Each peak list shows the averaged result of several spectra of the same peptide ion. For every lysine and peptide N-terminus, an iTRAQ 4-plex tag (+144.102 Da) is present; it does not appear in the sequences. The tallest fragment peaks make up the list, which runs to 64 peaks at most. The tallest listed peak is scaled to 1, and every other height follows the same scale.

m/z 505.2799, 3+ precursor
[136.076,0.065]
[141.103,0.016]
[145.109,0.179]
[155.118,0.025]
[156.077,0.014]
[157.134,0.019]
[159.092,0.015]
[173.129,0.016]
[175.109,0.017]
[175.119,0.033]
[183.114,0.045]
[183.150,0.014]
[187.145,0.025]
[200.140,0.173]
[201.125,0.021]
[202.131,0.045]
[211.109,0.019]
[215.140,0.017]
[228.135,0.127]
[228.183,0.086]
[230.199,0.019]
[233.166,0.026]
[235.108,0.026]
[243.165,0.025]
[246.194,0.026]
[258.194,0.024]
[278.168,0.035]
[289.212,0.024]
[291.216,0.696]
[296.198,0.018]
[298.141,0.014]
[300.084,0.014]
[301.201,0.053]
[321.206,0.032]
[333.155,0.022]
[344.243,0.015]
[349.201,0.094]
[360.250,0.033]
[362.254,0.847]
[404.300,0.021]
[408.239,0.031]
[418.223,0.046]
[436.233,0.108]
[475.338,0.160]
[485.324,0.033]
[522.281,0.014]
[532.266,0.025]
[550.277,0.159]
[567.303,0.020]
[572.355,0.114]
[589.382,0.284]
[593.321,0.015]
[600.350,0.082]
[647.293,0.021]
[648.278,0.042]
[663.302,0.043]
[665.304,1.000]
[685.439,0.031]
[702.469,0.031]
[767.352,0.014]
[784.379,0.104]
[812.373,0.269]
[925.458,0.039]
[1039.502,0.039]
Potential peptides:
- GFSNDFINIAK (prob. 0.99)
PTMs: only the fixed ones | Intensity explained: 83% | Stretches of unproven order: none
Fragment matches:
* 145.109 = cleaved tag
* 200.140 = internal IN-CO
* 202.131 = b(1)
* 228.135 = internal IN
* 235.108 = internal FS
* 291.216 = y(1)
* 321.206 = a(2)
* 344.243 = y(2)-H2O
* 349.201 = b(2)
* 362.254 = y(2)
* 408.239 = a(3)
* 418.223 = b(3)-H2O
* 436.233 = b(3)
* 475.338 = y(3)
* 522.281 = a(4)
* 532.266 = b(4)-H2O
* 550.277 = b(4)
* 572.355 = y(4)-NH3
* 589.382 = y(4)
* 647.293 = b(5)-H2O
* 648.278 = b(5)-NH3
* 665.304 = b(5)
* 685.439 = y(5)-NH3
* 702.469 = y(5)
* 784.379 = a(6)
* 812.373 = b(6)
* 925.458 = b(7)
* 1039.502 = b(8)

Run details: The sample is from Plasmodium falciparum. The fragmentation method was HCD.